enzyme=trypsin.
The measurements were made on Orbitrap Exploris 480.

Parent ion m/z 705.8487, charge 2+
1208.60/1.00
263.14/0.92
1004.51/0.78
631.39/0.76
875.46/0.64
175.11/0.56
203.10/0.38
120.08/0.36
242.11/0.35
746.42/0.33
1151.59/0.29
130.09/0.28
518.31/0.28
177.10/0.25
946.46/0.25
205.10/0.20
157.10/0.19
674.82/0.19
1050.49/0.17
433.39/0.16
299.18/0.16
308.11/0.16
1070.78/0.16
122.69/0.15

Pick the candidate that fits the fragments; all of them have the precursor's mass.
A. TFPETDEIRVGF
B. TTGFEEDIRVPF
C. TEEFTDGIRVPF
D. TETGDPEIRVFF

B. In terms of matched b and y ions, the counts are 0 for A, 9 for B, 3 for C and 0 for D.

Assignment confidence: 0.99
Marked peaks: 263.14 [y2+]; 518.31 [y4+]; 631.39 [y5+]; 746.42 [y6+]; 875.46 [y7+]; 1004.51 [y8+]; 1151.59 [y9+]; 1208.60 [y10+]; 203.10 [b2+]; 242.11 [b3-H2O+]; 175.11 [a2+]; 177.10 [GF-CO internal]; 205.10 [GF internal]; 120.08 [imm(F)]